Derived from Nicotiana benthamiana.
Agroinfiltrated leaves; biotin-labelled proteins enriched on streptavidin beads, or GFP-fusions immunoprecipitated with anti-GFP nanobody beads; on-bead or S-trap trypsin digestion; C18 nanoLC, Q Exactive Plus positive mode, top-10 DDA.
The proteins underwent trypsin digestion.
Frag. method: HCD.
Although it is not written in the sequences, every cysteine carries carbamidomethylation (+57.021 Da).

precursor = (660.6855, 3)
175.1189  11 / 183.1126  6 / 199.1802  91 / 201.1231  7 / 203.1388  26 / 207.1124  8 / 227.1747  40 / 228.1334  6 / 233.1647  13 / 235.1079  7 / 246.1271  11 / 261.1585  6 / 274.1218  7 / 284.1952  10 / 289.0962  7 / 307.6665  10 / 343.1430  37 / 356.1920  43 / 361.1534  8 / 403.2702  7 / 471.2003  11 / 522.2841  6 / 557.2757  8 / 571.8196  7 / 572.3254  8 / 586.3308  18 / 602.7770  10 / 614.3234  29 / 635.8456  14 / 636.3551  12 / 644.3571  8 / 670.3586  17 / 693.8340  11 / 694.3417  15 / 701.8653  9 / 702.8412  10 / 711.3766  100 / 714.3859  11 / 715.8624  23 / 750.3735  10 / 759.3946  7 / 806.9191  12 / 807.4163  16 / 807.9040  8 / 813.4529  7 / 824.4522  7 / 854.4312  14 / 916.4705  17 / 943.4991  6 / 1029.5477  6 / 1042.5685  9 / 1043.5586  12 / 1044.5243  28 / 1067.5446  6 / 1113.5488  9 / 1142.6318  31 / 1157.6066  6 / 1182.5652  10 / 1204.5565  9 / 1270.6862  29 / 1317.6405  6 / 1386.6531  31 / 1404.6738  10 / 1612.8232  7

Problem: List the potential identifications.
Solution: IIGFDNVRQVQCISFIA
Reliability: high
Other possibilities: none in contention

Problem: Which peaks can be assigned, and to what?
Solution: {"199.1802": "a2+", "203.1388": "y2+", "227.1747": "b2+", "284.1952": "b3+", "343.1430": "internal-CIS-H2O", "356.1920": "internal-QVQ", "361.1534": "internal-CIS", "522.2841": "b9++", "571.8196": "b10++", "572.3254": "b10++ M+1", "635.8456": "b11++", "715.8624": "b12++", "759.3946": "b7+", "806.9191": "b14-H2O++", "807.4163": "b14-H2O++ M+1", "1043.5586": "b9+", "1142.6318": "b10+", "1270.6862": "b11+", "1612.8232": "b14-H2O+"}

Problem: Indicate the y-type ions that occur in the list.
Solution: y2.

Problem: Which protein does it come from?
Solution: Ribulose bisphosphate carboxylase small subunit, chloroplastic 1 (RBCS1, P69250, Nicotiana sylvestris), residues 158 to 174 (other genes whose proteins hold it: 11).

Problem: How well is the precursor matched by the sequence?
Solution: The expected m/z is 660.6839, making the error +2.4 ppm.